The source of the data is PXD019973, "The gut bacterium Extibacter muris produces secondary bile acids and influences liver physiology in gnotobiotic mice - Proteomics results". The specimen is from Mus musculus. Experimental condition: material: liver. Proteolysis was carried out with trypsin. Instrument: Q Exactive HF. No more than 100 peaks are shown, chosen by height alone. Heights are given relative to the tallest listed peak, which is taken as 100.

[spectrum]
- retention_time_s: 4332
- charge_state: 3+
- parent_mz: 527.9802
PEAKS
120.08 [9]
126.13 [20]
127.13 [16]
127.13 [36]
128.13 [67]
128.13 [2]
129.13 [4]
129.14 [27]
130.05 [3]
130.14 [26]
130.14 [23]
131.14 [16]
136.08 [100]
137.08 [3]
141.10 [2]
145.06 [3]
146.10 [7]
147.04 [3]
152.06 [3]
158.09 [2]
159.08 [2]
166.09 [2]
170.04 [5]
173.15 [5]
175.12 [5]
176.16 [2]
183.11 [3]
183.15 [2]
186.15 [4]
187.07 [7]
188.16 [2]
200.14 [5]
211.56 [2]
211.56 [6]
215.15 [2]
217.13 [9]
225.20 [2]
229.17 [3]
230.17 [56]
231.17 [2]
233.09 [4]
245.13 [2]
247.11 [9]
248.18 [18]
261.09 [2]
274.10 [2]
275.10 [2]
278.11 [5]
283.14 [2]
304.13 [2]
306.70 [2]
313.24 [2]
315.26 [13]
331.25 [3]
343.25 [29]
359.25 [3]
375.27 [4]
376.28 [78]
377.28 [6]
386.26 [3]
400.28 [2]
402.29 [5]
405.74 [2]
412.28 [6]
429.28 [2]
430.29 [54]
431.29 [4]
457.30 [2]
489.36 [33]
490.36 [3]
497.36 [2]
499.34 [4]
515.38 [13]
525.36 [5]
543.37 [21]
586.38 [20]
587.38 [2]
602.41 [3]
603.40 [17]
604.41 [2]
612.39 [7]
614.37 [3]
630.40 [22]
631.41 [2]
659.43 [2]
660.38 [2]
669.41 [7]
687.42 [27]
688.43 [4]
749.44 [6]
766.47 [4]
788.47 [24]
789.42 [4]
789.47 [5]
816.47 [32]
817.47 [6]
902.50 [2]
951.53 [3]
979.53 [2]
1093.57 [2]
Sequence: (tmt)-LSISGEYNLK(tmt)
Probability correct: 99%
Mods: a TMT 6/10/11-plex tag on the N-terminus and a TMT 6/10/11-plex tag on K10
Mass error: +0.5 ppm
Explained intensity: 84%
Residues the ladder does not order: none
Fragment assignments: y1 (376.28) | y2 (489.36) | y3 (603.40) | y4 (766.47) | b1 (343.25) | b2 (430.29) | b3 (543.37) | b4 (630.40) | b5 (687.42) | b6 (816.47) | b7 (979.53) | b8 (1093.57) | y1-NH3 (359.25) | y3-NH3 (586.38) | y4-NH3 (749.44) | b2-H2O (412.28) | b3-H2O (525.36) | b4-H2O (612.39) | b5-H2O (669.41) | a1 (315.26) | a2 (402.29) | a3 (515.38) | a4 (602.41) | a5 (659.43) | a6 (788.47) | a7 (951.53) | internal-SG (145.06) | internal-GE-CO (159.08) | internal-GE (187.07) | internal-SGE (274.10) | internal-YN (278.11) | imm. Y (136.08) | tag ion (230.17) | tag reporter (126.13) | tag reporter (127.13) | tag reporter (127.13) | tag reporter (128.13) | tag reporter (128.13) | tag reporter (129.13) | tag reporter (129.14) | tag reporter (130.14) | tag reporter (130.14) | tag reporter (131.14) | imm. Y 13C (137.08) | tag ion 13C (231.17) | y1 13C (377.28) | b2 13C (431.29) | y2 13C (490.36) | y3-NH3 13C (587.38) | y3 13C (604.41) | b4 13C (631.41) | b5 13C (688.43) | a6 13C (789.47) | b6 13C (817.47)